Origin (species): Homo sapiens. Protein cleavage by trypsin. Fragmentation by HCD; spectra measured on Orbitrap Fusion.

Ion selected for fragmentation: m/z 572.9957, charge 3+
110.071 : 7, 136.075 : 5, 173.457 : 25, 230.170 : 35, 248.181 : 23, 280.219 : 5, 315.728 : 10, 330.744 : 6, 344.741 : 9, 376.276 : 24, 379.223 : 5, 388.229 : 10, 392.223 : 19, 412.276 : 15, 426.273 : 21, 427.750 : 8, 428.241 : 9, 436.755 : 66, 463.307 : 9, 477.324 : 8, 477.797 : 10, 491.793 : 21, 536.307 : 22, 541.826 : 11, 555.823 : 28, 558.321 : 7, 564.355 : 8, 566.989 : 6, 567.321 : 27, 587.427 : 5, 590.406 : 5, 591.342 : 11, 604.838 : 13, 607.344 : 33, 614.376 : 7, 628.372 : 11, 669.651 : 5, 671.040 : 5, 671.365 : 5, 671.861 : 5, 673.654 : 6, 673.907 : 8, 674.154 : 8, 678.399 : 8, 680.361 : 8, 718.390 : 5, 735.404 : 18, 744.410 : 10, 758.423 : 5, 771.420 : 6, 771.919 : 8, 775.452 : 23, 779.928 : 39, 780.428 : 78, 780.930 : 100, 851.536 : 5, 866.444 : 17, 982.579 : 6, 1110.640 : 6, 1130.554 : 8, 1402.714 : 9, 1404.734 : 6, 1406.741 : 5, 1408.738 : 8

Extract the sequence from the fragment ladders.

The precursor sits at m/z 572.9957 with charge 3+, so the neutral mass is 1715.965 Da.

Reading the y ions from the C-terminus, with water plus a proton (19.018) as the start:
y1 376.276: +357.258 = K(+229.16)
y2 536.307: +160.031 = C(+57.02)
y3 607.344: +71.037 = A
y4 735.404: +128.060 = Q
y5 866.444: +131.040 = M
y7 1130.554: +264.110 = tentatively T + Y, order unknown
MH+ exceeds the last y ion by 586.42, corresponding to K(+229.16) with the terminal +229.16

b ladder, read from the N-terminal end, beginning with a proton (1.007):
b1 587.427: +586.420 = K(+229.16) with the terminal +229.16
b3 851.536: +264.109 = tentatively T + Y, order unknown
b4 982.579: +131.043 = M
b5 1110.640: +128.061 = Q
Delta mass, final b ion to full peptide (MH+ minus water): 588.32 = a gap that this step does not resolve

What the steps support is [TMT6plex]-K[TMT6plex][264.109 Da]MQAC[Carbamidomethyl]K[TMT6plex]; they leave the rest open.

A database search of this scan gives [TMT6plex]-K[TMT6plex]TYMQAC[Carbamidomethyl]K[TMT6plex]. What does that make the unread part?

The gap of 264.109 is TY, calculated 264.111.
Total: 1715.967 Da calculated, 1715.965 Da from the precursor.

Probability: 99%
What each peak is: y1 at 376.276; y2 at 536.307; y3 at 607.344; y4 at 735.404; y5 at 866.444; y7 at 1130.554; b1 at 587.427; b2 2+ at 344.741; b3 at 851.536; b3 2+ at 426.273; b4 at 982.579; b4 2+ at 491.793; b5 at 1110.640; b5 2+ at 555.823; b6 2+ at 591.342; p-H2O 3+ at 566.989; p-NH3 3+ at 567.321; immonium Y at 136.075; whole tag at 230.170